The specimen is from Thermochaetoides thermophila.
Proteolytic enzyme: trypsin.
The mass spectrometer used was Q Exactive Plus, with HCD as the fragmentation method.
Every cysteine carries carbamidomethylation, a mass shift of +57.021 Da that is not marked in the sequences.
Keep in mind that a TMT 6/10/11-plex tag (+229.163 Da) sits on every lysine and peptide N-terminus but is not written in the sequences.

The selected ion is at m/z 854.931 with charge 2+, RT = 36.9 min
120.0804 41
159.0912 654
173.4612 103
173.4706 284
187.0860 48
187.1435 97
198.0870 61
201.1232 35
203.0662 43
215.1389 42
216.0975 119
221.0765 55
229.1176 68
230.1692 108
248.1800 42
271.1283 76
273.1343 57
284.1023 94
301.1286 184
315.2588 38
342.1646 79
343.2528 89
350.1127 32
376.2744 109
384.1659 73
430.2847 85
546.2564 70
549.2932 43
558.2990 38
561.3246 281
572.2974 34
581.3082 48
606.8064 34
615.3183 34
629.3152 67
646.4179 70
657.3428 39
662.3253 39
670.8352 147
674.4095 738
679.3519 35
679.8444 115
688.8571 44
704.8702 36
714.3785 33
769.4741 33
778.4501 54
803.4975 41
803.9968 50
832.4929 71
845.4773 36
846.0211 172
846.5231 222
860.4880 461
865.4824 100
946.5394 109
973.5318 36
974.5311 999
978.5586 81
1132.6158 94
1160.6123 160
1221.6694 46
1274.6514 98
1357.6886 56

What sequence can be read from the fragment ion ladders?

A precursor at m/z 854.931 with charge 2+ means a neutral mass of 1707.847 Da.

b ladder (N-terminus first), start = proton (1.007):
b1 343.2528: +342.2455 = L/I with the terminal +229.16
b2 430.2847: +87.0319 = S
b3 561.3246: +131.0399 = M
b4 674.4095: +113.0849 = L/I
b5 860.4880: +186.0785 = W
b6 974.5311: +114.0431 = N
b7 1160.6123: +186.0812 = W
b8 1274.6514: +114.0391 = N
MH+ - H2O - last b ion: 416.19 = a stretch of undetermined residues

Together the steps give LSMLWNWN[416.19 Da], with each open stretch written as its mass. L = Leu or Ile.

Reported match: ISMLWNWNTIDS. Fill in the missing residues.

TIDS weighs 416.191, for the gap of 416.19.
The peptide's calculated mass is 1707.849 Da.

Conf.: very high
Assigned peaks:
- W immonium, 159.09
- int TI-CO, 187.14
- int NT-H2O, 198.09
- int ID-CO, 201.12
- y(2)-H2O+, 203.07
- int TI, 215.14
- int NT, 216.10
- y(2)+, 221.08
- int ID, 229.12
- whole tag, 230.17
- int WN-CO, 273.13
- int WN, 301.13
- a(1)+, 315.26
- b(1)+, 343.25
- b(2)+, 430.28
- b(3)+, 561.32
- a(4)+, 646.42
- b(4)+, 674.41
- a(5)+, 832.49
- b(5)+, 860.49
- a(6)+, 946.54
- b(6)+, 974.53
- a(7)+, 1132.62
- b(7)+, 1160.61
- b(8)+, 1274.65
- b(9)-H2O+, 1357.69